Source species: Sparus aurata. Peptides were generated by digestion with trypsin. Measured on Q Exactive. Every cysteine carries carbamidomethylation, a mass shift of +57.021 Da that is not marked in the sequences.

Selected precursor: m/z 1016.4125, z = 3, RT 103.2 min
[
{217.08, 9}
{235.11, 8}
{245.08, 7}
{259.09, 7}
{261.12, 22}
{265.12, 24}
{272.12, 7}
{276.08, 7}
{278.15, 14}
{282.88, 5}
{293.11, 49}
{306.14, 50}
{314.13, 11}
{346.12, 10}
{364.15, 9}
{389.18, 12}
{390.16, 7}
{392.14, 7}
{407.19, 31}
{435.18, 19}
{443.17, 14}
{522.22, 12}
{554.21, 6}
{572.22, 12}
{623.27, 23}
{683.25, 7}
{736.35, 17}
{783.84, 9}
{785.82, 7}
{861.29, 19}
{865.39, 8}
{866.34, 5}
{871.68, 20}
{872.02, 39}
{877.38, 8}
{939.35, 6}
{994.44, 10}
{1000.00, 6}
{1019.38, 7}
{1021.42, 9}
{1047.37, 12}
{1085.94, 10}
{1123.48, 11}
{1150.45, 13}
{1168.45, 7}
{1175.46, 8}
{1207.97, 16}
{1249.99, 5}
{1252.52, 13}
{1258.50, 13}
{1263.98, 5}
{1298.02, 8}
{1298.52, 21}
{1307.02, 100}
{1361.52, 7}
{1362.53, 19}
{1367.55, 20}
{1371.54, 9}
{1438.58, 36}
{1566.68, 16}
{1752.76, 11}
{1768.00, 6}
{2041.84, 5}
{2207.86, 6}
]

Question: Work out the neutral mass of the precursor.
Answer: Using (m/z − 1.00728) × 3, the mass is 3046.216 Da.

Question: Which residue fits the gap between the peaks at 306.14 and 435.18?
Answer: The spacing comes out at 129.04. That corresponds to glutamate (E), residue mass 129.04.

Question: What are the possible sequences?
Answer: AAYEPTDEECEWKADEEEELTDEMK (very high)

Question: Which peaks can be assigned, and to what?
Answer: 1307.02 (y21++), 306.14 (b3), 293.11 (internal YE), 1438.58 (y12), 407.19 (y3), 265.12 (internal YE-CO), 623.27 (y5), 261.12 (y2-NH3), 1298.52 (y21-NH3++), 1367.55 (y11), 1362.53 (y22-H2O++), 435.18 (b4), 736.35 (y6), 1207.97 (y19++), 1566.68 (y13), 443.17 (internal EPTD), 278.15 (y2), 1252.52 (y10), 1258.50 (y20++), 1150.45 (y18++), 572.22 (internal PTDEE), 522.22 (y4), 389.18 (y3-H2O), 314.13 (internal PTD), 1752.76 (y14), 1123.48 (y9), 1085.94 (y17++), 346.12 (internal TDE), 994.44 (y8), 217.08 (internal TD), 783.84 (y13++), 1371.54 (y22++), 364.15 (internal AYE), 1021.42 (y16++), 865.39 (y7), 235.11 (internal AY), 1298.02 (y21-H2O++), 245.08 (internal DE), 390.16 (y3-NH3), 259.09 (internal EE), 1249.99 (y20-NH3++), 2041.84 (y16)

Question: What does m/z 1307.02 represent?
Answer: It is y21++ at m/z 1307.02: the last 21 residues (PTDEECEWKADEEEELTDEMK), charge 2+.